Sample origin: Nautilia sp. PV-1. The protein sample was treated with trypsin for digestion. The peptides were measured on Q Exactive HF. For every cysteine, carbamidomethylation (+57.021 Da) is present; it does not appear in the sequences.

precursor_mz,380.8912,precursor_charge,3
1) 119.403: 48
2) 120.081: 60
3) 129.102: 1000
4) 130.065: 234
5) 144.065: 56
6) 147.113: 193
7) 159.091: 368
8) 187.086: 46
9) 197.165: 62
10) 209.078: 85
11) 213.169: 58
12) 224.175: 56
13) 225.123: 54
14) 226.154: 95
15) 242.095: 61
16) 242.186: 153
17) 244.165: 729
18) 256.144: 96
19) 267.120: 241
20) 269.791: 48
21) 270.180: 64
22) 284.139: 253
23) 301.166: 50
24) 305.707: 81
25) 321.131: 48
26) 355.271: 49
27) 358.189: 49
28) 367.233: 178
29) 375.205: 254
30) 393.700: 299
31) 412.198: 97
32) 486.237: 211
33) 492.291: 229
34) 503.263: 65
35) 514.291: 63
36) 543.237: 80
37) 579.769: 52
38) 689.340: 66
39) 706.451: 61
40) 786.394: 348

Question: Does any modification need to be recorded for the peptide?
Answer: No, there is none to report.

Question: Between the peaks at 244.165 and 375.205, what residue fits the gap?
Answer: Difference 131.040, in line with methionine (M) (residue mass 131.040).

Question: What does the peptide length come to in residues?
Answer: Length: 9 residues.

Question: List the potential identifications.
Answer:
#1 IKLPWQMPK 99%

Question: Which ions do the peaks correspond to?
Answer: 129.102 = y1-H2O+; 147.113 = y1+; 159.091 = immonium W; 224.175 = b2-H2O+; 226.154 = y2-H2O+; 242.186 = b2+; 244.165 = y2+; 256.144 = internal-PW-CO; 284.139 = internal-PW; 355.271 = b3+; 375.205 = y3+; 393.700 = y6++; 412.198 = internal-PWQ; 486.237 = y4-NH3+; 503.263 = y4+; 514.291 = y8++; 543.237 = internal-PWQM; 689.340 = y5+; 786.394 = y6+